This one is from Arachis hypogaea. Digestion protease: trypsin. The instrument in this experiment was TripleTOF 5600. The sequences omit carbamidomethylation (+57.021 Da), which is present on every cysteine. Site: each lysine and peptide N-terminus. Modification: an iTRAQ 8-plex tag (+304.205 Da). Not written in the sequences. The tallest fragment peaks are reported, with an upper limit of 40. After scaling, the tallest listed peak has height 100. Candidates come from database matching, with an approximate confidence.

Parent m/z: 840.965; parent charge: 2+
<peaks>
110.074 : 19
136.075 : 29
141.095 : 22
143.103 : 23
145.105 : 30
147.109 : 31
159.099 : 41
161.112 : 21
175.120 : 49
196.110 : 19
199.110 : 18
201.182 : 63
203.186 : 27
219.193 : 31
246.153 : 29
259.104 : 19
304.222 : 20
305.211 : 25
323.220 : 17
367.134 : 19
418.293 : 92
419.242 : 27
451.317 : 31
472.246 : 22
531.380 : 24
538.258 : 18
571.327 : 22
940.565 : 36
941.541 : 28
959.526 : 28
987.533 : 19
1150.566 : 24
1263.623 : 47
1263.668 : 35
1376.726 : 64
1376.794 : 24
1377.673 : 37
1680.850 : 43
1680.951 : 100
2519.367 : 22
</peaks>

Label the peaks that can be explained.
136.075 = immonium Y, 175.120 = y1, 246.153 = y2, 305.211 = intact tag, 418.293 = b1, 472.246 = y4, 531.380 = b2, 571.327 = y5, 1150.566 = y10, 1263.668 = y11, 1680.951 = parent

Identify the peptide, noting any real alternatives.
LLYLSSEVPEAR, probability 0.99

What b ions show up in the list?
b1 and b2.